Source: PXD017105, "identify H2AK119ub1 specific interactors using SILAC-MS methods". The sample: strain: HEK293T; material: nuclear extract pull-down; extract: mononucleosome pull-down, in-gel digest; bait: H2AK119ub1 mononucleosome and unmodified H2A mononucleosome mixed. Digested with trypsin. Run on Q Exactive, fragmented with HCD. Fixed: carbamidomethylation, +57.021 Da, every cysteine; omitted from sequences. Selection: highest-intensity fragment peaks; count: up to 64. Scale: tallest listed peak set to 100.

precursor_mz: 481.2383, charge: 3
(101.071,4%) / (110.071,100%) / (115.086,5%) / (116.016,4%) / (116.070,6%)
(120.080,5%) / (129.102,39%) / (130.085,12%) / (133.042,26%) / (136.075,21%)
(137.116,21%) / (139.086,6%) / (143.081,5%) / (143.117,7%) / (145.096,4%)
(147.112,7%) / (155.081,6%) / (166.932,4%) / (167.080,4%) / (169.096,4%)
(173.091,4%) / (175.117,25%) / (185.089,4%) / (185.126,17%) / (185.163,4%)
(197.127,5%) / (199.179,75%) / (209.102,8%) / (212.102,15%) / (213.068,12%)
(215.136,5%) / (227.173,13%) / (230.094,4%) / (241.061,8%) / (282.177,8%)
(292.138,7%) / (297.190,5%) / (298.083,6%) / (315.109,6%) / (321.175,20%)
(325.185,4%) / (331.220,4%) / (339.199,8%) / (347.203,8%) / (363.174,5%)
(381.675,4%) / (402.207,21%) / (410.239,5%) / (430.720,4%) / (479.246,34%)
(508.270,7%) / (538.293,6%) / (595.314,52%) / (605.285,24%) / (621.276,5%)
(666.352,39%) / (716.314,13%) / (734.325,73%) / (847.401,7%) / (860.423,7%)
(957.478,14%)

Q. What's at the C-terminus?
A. Arginine, R.

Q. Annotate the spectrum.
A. y1 +R[Label:13C(6)15N(4)] = 185.126, y3 +PG = 339.199, y4 +A = 410.239, y6 +GA = 538.293, y7 +G = 595.314, y8 +A = 666.352, y9++ +H = 402.207, y10 +G = 860.423, y10++ = 430.720, y11 +P = 957.478, y11++ = 479.246, b3 +CPG = 315.109, b7-H2O = 621.276, a1 = 133.042, a2 = 230.094, internal AA-CO = 115.086, internal AA = 143.081, internal PG = 155.081, internal AP = 169.096, internal HA = 209.102, internal PGG = 212.102, internal PGH = 292.138, internal PGGL = 325.185, internal PGHA = 363.174, imm(H) = 110.071

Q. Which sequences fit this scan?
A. CPGGLPGHAGGAAPGR[Label:13C(6)15N(4)]
Chance of being right: 99%

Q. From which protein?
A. Tumor suppressor ARF (CDKN2A, Q8N726), residues 100 to 115.

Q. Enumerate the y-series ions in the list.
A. y1, y3, y4, y6, y7, y8, y9, y10 and y11.